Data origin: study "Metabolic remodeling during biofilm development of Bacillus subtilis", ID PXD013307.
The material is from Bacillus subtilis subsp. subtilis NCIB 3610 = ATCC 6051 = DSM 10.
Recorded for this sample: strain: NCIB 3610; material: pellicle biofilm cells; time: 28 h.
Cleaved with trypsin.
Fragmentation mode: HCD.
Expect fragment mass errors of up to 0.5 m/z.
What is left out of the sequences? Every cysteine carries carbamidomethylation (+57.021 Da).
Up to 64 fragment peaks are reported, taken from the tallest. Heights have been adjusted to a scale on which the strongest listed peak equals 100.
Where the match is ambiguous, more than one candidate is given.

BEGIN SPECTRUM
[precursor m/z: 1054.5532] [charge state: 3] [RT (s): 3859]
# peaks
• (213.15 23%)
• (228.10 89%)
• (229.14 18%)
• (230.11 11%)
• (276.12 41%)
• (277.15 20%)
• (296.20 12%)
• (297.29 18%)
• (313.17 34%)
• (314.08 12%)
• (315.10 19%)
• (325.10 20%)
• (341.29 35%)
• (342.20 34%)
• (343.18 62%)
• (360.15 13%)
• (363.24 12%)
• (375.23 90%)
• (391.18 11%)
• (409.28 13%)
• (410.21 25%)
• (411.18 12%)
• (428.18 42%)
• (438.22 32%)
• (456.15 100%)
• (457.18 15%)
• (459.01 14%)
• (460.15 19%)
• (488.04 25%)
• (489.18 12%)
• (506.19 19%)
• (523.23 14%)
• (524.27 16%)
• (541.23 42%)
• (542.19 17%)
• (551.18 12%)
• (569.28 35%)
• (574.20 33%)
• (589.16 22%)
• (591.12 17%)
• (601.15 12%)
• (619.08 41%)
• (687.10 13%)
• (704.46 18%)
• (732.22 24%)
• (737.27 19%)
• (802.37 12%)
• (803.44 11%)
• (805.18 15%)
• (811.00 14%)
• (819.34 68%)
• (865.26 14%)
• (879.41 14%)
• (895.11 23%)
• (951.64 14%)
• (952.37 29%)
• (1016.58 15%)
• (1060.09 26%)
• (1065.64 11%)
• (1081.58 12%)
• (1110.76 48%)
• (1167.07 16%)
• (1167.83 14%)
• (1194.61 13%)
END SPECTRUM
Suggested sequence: GGIIDIYPLTSENPVRIELFDTEVDSIR
Chance of being right: 0.99
Other possibilities: none close
Formula: C141H225N35O47; Bond coverage: 14 of 27; Protein's organism: Bacillus subtilis; Observed mass: 3160.638 Da; Residues whose order the peaks leave open: G1-I3, S11-N13, P14-E18, F20-D21, T22-E23, V24-D25, S26-R28
Peaks accounted for:
y3+	375.23
y5+	589.16
y7+	819.34
y7++	410.21
y9+	1081.58
y10+	1194.61
y15++	895.11
y18++	1060.09
y19++	1110.76
y20++	1167.07
y21+++	811.00
b3+	228.10
b4+	341.29
b5+	456.15
b6+	569.28
b7+	732.22
y7-NH3+	802.37
b5-H2O+	438.22
b6-H2O+	551.18
a4+	313.17
a5+	428.18
y9++ or a6+	541.23
y17++ or y26+++	1016.58
b5+ isotope	457.18